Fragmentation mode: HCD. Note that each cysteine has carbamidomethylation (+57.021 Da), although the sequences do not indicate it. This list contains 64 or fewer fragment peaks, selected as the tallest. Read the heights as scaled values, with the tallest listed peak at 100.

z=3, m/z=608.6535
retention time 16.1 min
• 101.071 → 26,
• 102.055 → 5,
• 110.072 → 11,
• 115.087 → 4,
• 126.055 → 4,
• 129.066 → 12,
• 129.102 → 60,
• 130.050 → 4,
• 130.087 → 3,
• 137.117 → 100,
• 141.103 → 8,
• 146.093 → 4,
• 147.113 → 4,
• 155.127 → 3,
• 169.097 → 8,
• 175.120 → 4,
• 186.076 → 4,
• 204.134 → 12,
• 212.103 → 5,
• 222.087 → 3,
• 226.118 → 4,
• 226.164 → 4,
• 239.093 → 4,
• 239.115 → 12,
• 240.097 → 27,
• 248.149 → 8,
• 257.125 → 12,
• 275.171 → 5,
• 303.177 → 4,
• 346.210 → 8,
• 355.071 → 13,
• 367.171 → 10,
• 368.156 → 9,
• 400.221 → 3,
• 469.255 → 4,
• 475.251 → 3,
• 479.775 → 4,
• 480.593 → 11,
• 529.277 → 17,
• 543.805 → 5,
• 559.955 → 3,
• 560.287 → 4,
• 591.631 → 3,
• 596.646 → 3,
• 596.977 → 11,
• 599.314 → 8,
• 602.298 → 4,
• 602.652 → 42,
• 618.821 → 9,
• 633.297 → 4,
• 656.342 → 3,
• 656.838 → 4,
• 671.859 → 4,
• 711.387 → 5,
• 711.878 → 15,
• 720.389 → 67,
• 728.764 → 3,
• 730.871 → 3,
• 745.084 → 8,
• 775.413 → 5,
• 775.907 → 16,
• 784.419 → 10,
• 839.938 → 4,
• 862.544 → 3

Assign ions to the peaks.
  147.113 y1 +K
  204.134 y2 +G
  275.171 y3 +A
  346.210 y4 +A
  475.251 y5 +E
  479.775 y10++
  543.805 y11++ +Q
  671.859 y13++ +QQ
  720.389 y14++ +P
  480.593 y14+++
  784.419 y15++ +Q
  257.125 b2 +QQ
  129.102 y1-H2O
  130.087 y1-NH3
  711.387 y14-H2O++
  711.878 y14-NH3++
  775.413 y15-H2O++
  775.907 y15-NH3++
  839.938 y16-NH3++
  239.115 b2-H2O
  240.097 b2-NH3
  367.171 b3-H2O
  368.156 b3-NH3
  602.298 b11-H2O++
  730.871 b13-H2O++
  101.071 a1
  602.652 parent-H2O+++
  129.066 GA internal
  226.118 QP internal
  400.221 AAKE internal
  102.055 imm(E)

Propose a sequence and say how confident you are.
QQQPQQQRGAAKEAAGK
Confidence in the match: 99%
Other contenders: none